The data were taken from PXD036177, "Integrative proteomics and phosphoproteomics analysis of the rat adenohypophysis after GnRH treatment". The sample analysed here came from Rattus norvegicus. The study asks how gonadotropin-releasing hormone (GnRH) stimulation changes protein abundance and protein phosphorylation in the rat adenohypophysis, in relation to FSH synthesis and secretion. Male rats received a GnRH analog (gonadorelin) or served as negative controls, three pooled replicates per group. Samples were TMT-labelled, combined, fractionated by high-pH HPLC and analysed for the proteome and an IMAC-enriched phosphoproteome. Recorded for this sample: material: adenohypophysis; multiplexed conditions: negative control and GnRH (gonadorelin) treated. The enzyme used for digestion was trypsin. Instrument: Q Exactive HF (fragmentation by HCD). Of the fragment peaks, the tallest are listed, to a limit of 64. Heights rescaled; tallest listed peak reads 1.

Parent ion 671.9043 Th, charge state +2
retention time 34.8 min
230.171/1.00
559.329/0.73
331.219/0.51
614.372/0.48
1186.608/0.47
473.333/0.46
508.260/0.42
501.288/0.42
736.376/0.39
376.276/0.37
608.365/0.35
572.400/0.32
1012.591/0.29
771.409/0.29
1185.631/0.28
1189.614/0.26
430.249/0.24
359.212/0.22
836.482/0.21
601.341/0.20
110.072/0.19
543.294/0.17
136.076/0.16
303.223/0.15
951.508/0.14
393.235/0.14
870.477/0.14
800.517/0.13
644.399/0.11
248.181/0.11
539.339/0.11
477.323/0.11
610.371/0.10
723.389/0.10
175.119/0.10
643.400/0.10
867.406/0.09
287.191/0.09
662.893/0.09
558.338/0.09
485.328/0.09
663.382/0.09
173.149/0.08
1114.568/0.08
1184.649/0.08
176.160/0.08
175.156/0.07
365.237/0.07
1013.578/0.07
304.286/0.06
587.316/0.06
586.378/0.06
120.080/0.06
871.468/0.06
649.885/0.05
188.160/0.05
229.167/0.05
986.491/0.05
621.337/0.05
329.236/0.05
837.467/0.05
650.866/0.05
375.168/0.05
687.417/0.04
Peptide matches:
#1 [TMT6plex]-TPDLDVPK[TMT6plex] (0.99)
Mods: a TMT 6/10/11-plex tag on the N-terminus and a TMT 6/10/11-plex tag on K8
Calculated monoisotopic mass: 1341.7910 Da
Intensity explained: 34%
Species: Rattus norvegicus
Precursor neutral mass: 1341.794 Da
Order not fixed by the main ion series: P2-D3
Assigned peaks:
tag ion	230.17
b1	331.22
y2	473.33
y1	376.28
y3	572.40
y7	1012.59
b5	771.41
b3	543.29
a1	303.22
b6	870.48
y5	800.52
p-H2O^2	662.89
p-NH3^2	663.38
y4	687.42
Apparently also in the isolation window: [TMT6plex]-YDIDMTK[TMT6plex], charge 2, m/z 672.37; its peaks: y2 477.32, b2 508.26, y3 608.37, y4 723.39, b4 736.38, y5 836.48, y6 951.51